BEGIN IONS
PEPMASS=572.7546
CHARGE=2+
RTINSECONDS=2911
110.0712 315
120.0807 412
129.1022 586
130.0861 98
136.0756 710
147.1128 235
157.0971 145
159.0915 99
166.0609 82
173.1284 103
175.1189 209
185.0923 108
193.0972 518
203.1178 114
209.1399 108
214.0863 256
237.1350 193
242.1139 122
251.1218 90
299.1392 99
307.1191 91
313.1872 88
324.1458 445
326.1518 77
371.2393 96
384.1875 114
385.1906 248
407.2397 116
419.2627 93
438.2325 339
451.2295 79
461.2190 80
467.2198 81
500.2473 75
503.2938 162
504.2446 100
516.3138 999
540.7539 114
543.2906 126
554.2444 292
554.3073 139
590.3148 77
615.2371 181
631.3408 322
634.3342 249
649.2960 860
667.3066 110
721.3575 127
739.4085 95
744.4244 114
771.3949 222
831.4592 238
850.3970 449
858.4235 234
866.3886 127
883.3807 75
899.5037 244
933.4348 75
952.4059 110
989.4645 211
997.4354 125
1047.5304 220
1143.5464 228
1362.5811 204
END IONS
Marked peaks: 147.1128: y1 +K, 590.3148: y5, 721.3575: y6 +M, 850.3970: y7 +E, 997.4354: y8 +M[Oxidation], 129.1022: y1-H2O, 130.0861: y1-NH3, 933.4348: y8-CH4SO, 540.7539: parent-CH4SO++, 120.0807: imm F
Sequences that fit: {"FM[Oxidation]EMNESLK": "85%", "FMEM[Oxidation]NESLK": "5%"}
Mods: oxidation on M2
Calculated monoisotopic mass: 1143.4940 Da
Precursor error: +0.5 ppm
Share of listed intensity explained: 17%
Another precursor seems to contribute: SPGVYYSESIDPSGKK (3+, m/z 571.95): 185.0923: b2, 242.1139: b3, 419.2627: y4, 504.2446: b5, 516.3138: y5, 631.3408: y6, 667.3066: b6, 744.4244: y7, 831.4592: y8, 883.3807: b8, 1047.5304: y10

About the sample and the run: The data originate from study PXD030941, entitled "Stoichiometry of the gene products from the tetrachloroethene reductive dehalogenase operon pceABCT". For digestion, trypsin was used. Spectrometer: Orbitrap Exploris 480.